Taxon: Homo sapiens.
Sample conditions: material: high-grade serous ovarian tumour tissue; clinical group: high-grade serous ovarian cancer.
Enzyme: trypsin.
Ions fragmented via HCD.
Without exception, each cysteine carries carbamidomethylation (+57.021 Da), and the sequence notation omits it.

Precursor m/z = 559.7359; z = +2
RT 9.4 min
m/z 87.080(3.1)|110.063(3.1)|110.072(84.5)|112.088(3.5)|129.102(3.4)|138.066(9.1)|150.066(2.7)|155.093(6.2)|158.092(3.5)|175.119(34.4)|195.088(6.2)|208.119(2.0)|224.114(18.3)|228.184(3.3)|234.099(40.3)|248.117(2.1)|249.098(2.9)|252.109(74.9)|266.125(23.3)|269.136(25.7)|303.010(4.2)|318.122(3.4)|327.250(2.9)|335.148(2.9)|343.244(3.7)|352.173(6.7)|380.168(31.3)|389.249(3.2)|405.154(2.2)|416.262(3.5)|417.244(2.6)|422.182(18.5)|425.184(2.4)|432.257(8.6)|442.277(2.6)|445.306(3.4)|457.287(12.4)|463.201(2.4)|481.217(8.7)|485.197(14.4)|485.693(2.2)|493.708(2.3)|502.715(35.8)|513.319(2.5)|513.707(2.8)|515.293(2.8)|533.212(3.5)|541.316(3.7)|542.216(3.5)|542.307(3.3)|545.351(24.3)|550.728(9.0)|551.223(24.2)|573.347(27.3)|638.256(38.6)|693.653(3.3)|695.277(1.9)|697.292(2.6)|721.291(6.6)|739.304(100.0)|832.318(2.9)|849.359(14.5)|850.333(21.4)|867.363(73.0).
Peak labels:
* 110.07 = imm. H
* 112.09 = imm. R-NH3
* 158.09 = y1-NH3
* 175.12 = y1
* 195.09 = internal GH
* 224.11 = a3
* 234.10 = b3-H2O
* 252.11 = b3
* 266.13 = internal HQ
* 318.12 = y2-NH3
* 335.15 = y2
* 352.17 = a4
* 380.17 = b4
* 405.15 = y3-NH3
* 422.18 = y3
* 425.18 = y7-H2O^2
* 463.20 = b5-H2O
* 481.22 = b5
* 493.71 = y8-H2O^2
* 502.72 = y8^2
* 533.21 = y4-H2O
* 550.73 = precursor-H2O^2
* 551.22 = y4
* 638.26 = y5
* 697.29 = b7
* 721.29 = y6-H2O
* 739.30 = y6
* 849.36 = y7-H2O
* 850.33 = y7-NH3
* 867.36 = y7
Peptide candidates: {"GGHQTSESCR": "very high, 99%"}
Modified residues: only the fixed ones; Elemental formula: C41H67N17O18S; Calculated monoisotopic mass: 1117.4571 Da; Share of listed intensity explained: 77%; Backbone bonds with an ion: 8 of 9; Source protein: Desmocollin-2 (DSC2, Q02487); Observed mass: 1117.457 Da